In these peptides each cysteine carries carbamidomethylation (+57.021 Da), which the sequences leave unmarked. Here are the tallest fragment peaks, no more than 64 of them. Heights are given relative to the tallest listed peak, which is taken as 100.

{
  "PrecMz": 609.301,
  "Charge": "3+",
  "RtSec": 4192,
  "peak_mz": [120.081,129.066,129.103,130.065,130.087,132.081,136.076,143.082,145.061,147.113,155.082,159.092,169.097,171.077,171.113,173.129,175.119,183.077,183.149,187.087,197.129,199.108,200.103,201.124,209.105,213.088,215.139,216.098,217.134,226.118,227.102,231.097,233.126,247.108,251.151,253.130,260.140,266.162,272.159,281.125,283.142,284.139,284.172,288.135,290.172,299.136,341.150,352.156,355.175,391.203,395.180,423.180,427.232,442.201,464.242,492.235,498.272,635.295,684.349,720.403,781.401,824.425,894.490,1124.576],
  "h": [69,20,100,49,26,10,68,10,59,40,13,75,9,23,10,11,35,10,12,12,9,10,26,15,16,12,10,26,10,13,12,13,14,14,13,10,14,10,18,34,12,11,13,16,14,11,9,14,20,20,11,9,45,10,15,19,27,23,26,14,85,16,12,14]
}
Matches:
- SGAQATWTELPWAHE[Methyl]K | 90%
Calculated monoisotopic mass: 1824.8795 Da
Measured neutral mass: 1824.881 Da
Ions assigned: y1-H2O 129.103 | y6 781.401 | Imm-W 159.092 | b2 145.061 | y3 427.232 | y1 147.113 | y4 498.272 | b3 216.098 | y5 684.349 | y1-NH3 130.087 | internal PWAHE[Methyl] 635.295 | internal PWA 355.175 | y6++ 391.203 | internal PWAH 492.235 | y2-H2O 272.159 | y2 290.172 | y9 1124.576 | y7 894.490 | internal WAH 395.180

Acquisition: Protease: trypsin. Mass spectrometer: Q Exactive. Fragmentation method: HCD.